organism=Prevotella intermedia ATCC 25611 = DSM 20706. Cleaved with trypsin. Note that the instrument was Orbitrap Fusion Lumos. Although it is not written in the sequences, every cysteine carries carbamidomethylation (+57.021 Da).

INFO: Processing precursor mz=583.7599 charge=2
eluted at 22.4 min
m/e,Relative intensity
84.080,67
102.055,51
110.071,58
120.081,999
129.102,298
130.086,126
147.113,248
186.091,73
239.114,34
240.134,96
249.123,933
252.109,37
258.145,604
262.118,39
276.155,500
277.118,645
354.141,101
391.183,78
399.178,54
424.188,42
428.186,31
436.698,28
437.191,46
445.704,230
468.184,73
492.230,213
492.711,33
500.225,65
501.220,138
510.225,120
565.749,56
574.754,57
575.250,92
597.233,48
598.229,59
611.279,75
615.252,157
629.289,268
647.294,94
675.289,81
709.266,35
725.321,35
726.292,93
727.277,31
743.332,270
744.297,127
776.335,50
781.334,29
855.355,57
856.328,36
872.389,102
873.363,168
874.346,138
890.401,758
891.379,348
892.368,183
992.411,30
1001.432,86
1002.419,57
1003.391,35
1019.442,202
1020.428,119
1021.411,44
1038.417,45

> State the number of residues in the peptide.
9 amino acid residues.

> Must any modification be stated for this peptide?
No, none to report.

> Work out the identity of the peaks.
y1	147.11
y2	276.16
y3	391.18
y4	492.23
y5	629.29
y6	743.33
y7	890.40
y7^2	445.70
y8	1019.44
y8^2	510.23
b2	277.12
b3	424.19
b5	675.29
b6	776.34
y1-18	129.10
y1-17	130.09
y2-18	258.15
y5-18	611.28
y6-18	725.32
y7-18	872.39
y7-18^2	436.70
y7-17^2	437.19
y8-18	1001.43
y8-17	1002.42
y8-18^2	501.22
a2	249.12
a5	647.29
p-18^2	574.75
p-17^2	575.25
int HT	239.11
int NH	252.11
int FN	262.12
int HTD	354.14
int FNH	399.18
int NHTD	468.18
int FNHT	500.23
imm K-17	84.08
imm E	102.06
imm H	110.07
imm F	120.08

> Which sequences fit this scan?
FEFNHTDEK
Estimated probability: 0.99
Alternative assignments: none close

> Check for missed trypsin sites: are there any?
None.